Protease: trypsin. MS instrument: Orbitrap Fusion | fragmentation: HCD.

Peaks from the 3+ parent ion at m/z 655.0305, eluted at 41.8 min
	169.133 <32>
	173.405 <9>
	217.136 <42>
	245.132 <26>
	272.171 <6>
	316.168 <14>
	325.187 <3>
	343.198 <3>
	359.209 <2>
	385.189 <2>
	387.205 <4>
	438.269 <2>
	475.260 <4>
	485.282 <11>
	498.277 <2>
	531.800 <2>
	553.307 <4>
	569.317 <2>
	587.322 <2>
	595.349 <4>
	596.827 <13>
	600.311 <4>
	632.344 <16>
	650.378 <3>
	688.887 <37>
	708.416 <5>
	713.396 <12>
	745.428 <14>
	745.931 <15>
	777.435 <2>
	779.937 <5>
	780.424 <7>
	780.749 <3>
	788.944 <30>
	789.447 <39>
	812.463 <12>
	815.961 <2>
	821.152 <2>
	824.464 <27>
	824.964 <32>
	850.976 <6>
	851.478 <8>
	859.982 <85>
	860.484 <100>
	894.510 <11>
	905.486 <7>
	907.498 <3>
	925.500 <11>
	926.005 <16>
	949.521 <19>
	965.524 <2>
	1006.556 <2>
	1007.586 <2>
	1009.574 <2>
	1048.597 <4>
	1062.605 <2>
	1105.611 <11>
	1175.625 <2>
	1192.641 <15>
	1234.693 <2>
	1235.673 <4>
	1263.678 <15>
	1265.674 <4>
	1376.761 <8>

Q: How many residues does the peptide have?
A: It contains 19 residues.

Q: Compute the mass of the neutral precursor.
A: The expression (m/z − 1.00728) × 3 evaluates to 1962.070 Da.

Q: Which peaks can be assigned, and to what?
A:
  272.171 y2 +PR
  485.282 y4 +NV
  600.311 y5 +D
  713.396 y6 +L
  812.463 y7 +V
  949.521 y8 +H
  475.260 y8^2
  1048.597 y9 +V
  1105.611 y10 +G
  553.307 y10^2
  1192.641 y11 +S
  596.827 y11^2
  1263.678 y12 +A
  632.344 y12^2
  1376.761 y13 +L
  688.887 y13^2
  745.428 y14^2 +I
  788.944 y15^2 +S
  824.464 y16^2 +A
  859.982 y17^2 +A
  925.500 y18^2 +M
  245.132 b2 +LM
  316.168 b3 +A
  387.205 b4 +A
  587.322 b6 +SI
  1175.625 y11-NH3
  779.937 y15-H2O^2
  780.424 y15-NH3^2
  850.976 y17-H2O^2
  569.317 b6-H2O
  217.136 a2
  359.209 a4
  343.198 internal-AASI
  745.931 y14^2 13C
  789.447 y15^2 13C
  824.964 y16^2 13C
  851.478 y17-H2O^2 13C
  860.484 y17^2 13C
  926.005 y18^2 13C

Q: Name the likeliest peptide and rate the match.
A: LMAASILASGVHVLDNVPR - near certain

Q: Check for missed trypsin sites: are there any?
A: No missed sites.

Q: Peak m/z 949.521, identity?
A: That peak, m/z 949.521, is y8: the last 8 residues (HVLDNVPR), charge 1+.

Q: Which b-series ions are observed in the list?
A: b2, b3, b4 and b6.